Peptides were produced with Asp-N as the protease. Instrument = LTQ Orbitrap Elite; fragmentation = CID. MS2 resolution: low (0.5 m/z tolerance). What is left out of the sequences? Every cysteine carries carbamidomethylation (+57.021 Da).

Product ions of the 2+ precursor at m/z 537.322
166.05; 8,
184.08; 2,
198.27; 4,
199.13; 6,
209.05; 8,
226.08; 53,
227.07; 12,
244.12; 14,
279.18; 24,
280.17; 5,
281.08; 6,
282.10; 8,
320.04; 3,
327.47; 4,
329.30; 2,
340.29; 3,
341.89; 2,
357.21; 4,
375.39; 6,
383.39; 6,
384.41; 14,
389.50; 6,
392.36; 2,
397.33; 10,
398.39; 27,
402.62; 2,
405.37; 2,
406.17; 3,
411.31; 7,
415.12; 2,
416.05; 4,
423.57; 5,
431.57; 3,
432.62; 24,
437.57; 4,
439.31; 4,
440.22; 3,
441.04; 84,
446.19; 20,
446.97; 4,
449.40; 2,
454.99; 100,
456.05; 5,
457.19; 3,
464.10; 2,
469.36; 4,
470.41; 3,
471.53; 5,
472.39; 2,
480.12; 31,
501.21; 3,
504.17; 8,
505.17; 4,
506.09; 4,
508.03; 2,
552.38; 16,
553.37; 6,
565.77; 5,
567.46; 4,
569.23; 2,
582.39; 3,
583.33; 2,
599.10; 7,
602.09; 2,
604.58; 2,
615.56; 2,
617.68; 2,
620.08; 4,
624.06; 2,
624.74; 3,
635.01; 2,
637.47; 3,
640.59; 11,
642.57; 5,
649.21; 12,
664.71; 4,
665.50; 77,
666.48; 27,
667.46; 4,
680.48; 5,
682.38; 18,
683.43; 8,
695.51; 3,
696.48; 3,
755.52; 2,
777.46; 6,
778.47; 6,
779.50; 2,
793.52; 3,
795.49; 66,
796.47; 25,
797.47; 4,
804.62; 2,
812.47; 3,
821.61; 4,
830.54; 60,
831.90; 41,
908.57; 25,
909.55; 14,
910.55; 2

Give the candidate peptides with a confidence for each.
DKPKNVLIF
Probability correct: 99%

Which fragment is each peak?
ion	m/z
b8++	454.99
b7+	795.49
y7+	830.54
b2-H2O+	226.08
y8++	480.12
b7++	398.39
b8+	908.57
b7+ isotope	796.47
y2+	279.18
b6+	682.38
b2+	244.12
b8+ isotope	909.55
y1+	166.05
b6+ isotope	683.43
b7-H2O+	777.46
b4+	469.36
y3+	392.36

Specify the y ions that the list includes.
y1, y2, y3, y7 and y8.

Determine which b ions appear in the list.
b2, b4, b6, b7 and b8.

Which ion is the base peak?
For m/z 454.99, the assignment is b8++: the first 8 residues (DKPKNVLI), charge 2+.